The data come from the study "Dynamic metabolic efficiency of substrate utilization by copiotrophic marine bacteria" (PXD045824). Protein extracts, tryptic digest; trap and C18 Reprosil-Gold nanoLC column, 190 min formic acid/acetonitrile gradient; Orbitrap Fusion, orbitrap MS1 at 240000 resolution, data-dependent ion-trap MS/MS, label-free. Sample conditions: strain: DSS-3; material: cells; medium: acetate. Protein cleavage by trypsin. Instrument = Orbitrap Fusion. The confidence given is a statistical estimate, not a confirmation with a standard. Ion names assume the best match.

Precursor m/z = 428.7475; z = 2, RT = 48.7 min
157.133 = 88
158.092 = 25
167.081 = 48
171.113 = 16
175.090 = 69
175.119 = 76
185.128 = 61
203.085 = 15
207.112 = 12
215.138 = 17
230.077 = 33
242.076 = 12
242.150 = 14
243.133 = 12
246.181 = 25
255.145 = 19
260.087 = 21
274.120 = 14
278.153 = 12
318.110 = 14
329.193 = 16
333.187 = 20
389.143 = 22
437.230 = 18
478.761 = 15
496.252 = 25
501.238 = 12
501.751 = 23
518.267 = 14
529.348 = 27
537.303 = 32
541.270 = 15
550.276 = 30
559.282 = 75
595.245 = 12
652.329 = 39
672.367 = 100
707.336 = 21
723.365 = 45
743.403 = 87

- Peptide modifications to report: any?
  The answer is no.

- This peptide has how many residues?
  Residue count: 8.

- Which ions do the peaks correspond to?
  {"y1 +R": 175.119, "y3 +GP": 329.193, "y5 +ET": 559.282, "y6 +I": 672.367, "y7 +A": 743.403, "b2 +IA": 185.128, "y1-NH3": 158.092, "y2-NH3": 255.145, "y4-NH3^2": 207.112, "y5-H2O": 541.270, "a2": 157.133, "int IE-CO": 215.138, "int IE": 243.133}

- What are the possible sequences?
    IAIETGPR, high, 99%
Likely interfering peptide: MADGSFVK (2+, m/z 427.71): b2 203.085, y2 246.181, b3 318.110, y5 537.303, y6 652.329, y7 723.365